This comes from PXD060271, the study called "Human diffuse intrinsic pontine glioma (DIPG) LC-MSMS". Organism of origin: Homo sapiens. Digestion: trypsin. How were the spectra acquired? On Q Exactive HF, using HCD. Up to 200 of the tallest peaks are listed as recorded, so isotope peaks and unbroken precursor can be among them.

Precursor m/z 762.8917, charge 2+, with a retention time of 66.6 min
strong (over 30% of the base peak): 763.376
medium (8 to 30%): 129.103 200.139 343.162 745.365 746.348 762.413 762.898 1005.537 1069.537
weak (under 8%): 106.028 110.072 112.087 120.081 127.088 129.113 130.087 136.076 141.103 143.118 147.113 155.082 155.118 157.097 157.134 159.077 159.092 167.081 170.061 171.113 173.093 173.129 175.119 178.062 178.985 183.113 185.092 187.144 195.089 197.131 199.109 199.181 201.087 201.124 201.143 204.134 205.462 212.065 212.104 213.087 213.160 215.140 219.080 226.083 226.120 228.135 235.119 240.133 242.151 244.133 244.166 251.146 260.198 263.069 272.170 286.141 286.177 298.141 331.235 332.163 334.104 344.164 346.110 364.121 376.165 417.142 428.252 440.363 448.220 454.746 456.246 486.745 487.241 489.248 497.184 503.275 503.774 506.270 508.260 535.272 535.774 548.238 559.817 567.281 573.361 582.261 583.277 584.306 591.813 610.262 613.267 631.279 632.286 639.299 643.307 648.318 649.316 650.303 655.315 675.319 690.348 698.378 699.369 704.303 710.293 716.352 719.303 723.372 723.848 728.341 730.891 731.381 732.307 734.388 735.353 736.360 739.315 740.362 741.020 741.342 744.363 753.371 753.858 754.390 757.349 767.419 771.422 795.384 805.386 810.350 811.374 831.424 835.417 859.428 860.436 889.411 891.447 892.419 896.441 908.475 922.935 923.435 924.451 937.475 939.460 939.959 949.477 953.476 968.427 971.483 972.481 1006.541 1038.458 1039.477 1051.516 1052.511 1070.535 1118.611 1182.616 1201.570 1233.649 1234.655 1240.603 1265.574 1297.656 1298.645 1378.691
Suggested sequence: [Carbamidomethyl]-AVDIPHM[Oxidation]DIEALK
Probability correct: 70%
Also possible: none close
Interpreted peaks:
m/z 147.113: y1
m/z 260.198: y2
m/z 331.235: y3
m/z 573.361: y5
m/z 835.417: y7
m/z 972.481: y8
m/z 486.745: y8^2
m/z 1069.537: y9
m/z 535.272: y9^2
m/z 1182.616: y10
m/z 591.813: y10^2
m/z 1297.656: y11
m/z 228.135: b2
m/z 343.162: b3
m/z 456.246: b4
m/z 1265.574: b11
m/z 129.103: y1-18
m/z 130.087: y1-17
m/z 771.422: y7-64
m/z 454.746: y8-64^2
m/z 1005.537: y9-64
m/z 1051.516: y9-18
m/z 503.275: y9-64^2
m/z 559.817: y10-64^2
m/z 1233.649: y11-64
m/z 200.139: a2
m/z 428.252: a4
m/z 730.891: parent-64^2
m/z 173.093: internal EA-28
m/z 201.087: internal EA
m/z 235.119: internal PH
m/z 263.069: internal M[Oxidation]D
m/z 497.184: internal PHM[Oxidation]D
m/z 610.262: internal PHM[Oxidation]DI
m/z 110.072: imm. H
m/z 201.143: a2 M+1
m/z 344.164: b3 M+1
m/z 487.241: y8^2 M+1
m/z 503.774: y9-64^2 M+1
m/z 535.774: y9^2 M+1
m/z 1006.541: y9-64 M+1
m/z 1052.511: y9-18 M+1
m/z 1070.535: y9 M+1
m/z 1234.655: y11-64 M+1